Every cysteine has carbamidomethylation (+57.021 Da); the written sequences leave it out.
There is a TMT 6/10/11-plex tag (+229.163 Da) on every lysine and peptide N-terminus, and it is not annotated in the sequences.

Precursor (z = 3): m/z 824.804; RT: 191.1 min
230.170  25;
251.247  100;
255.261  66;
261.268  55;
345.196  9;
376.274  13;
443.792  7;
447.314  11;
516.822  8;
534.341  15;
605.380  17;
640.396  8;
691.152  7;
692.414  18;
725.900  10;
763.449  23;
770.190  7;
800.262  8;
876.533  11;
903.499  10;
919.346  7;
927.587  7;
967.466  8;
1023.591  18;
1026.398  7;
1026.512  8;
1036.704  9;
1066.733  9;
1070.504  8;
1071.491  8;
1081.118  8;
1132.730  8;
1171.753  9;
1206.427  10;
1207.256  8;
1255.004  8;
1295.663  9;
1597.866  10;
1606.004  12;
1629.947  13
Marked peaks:
- whole tag, 230.170
- y6, 763.449
- y5, 692.414
- y8, 1023.591
- y4, 605.380
- y3, 534.341
- y1, 376.274
- y7, 876.533
- y2, 447.314
- b1, 345.196
Assignment: DINKEVYEFLASASAK
P(correct): 0.99
Molecular formula: C104[13C]12H185N22[15N]3O33 | Intensity explained: 26% | Stretches of unproven order: I2-E8

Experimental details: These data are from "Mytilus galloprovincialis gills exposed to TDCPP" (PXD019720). Sample: Mytilus galloprovincialis. Sample conditions: run type: fraction series; material: gills; mixed conditions: control, solvent control (acetone) and TDCPP 10 µg/L at 7 and 28 days; extract: high pH reversed-phase peptide fraction; fraction: fraction 6. The protein sample was treated with trypsin for digestion. Acquisition instrument: LTQ Orbitrap Elite.